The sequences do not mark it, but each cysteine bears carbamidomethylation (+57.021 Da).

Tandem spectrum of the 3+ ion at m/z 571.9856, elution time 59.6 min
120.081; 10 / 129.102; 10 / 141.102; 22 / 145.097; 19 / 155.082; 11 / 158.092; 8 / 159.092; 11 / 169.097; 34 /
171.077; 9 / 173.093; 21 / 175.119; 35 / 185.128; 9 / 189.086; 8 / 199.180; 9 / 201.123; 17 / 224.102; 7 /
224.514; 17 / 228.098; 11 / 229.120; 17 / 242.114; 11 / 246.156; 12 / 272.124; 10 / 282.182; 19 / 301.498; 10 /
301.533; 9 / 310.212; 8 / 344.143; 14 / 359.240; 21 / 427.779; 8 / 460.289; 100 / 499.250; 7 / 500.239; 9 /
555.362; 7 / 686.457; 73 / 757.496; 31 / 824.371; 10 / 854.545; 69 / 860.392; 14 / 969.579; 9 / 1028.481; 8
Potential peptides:
#1 ATSTGVDLDPALLTIAR	0.99
Mods: none
Elemental formula: C74H128N20O26
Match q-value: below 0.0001
Protein match: Class I SAM-dependent methyltransferase (OGH68_24605, A0ABY6II33)
Position in protein: 46-62
Measured neutral mass: 1712.935 Da
Residues whose order the peaks leave open: A1-T2, S3-L8
Peaks accounted for: [(175.12, "y1"), (246.16, "y2"), (359.24, "y3"), (460.29, "y4"), (686.46, "y6"), (757.50, "y7"), (854.55, "y8"), (427.78, "y8++"), (969.58, "y9"), (173.09, "b2"), (860.39, "b9"), (1028.48, "b11"), (158.09, "y1-NH3"), (555.36, "y5-H2O"), (155.08, "b2-H2O"), (242.11, "b3-H2O"), (499.25, "b6-H2O"), (145.10, "a2"), (141.10, "PA-CO internal"), (169.10, "PA internal"), (171.08, "TS-H2O internal"), (185.13, "AL internal"), (189.09, "TS internal"), (201.12, "DL-CO internal"), (229.12, "DL internal"), (272.12, "GVD internal"), (282.18, "PAL internal"), (344.14, "DLD internal")]

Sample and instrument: Source organism: Streptomyces peucetius subsp. caesius. Enzymatic digestion was performed using trypsin. MS/MS on Q Exactive HF, fragmentation by HCD.